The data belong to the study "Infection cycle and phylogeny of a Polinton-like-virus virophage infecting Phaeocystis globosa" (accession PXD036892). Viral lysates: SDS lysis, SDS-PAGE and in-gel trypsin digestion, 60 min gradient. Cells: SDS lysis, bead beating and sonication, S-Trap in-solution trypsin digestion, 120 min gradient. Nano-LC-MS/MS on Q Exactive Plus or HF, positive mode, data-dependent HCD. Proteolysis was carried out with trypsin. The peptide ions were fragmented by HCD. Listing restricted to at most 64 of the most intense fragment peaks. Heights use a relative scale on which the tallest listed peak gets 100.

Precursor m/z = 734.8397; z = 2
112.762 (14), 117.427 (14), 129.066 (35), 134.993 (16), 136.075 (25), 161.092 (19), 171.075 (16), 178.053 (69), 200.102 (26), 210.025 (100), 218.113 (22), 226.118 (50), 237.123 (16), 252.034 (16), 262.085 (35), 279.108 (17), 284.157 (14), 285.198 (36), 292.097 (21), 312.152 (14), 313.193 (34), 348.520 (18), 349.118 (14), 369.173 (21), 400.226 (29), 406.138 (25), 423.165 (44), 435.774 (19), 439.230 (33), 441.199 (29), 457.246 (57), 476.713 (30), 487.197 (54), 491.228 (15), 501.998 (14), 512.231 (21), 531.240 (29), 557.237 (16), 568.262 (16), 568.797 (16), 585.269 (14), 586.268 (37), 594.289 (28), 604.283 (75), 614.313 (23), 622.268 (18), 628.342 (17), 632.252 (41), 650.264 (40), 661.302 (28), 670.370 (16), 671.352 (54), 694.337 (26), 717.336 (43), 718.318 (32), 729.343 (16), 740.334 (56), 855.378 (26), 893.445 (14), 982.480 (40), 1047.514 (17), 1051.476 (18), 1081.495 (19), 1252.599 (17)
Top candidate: C[Carbamidomethyl]TPQPGVDPVEAGAA
Confidence in the match: 0.99
PTMs: carbamidomethylation on C1 | Theoretical neutral mass: 1467.6664 Da | Error: -1.1 ppm | Intensity explained: 17% | Backbone bonds with an ion: 7 of 14 | Measured neutral mass: 1467.665 Da | Order not shown by the fragments: C1-T2, P3-Q4, P5-V7, P9-V10, E11-A12
Identified fragments: y_2 (161.092) | y_3 (218.113) | y_7 (614.313) | y_8 (729.343) | y_11 (982.480) | b_2 (262.085) | b_4 (487.197) | b_7 (740.334) | b_10 (1051.476) | y_3-H2O (200.102)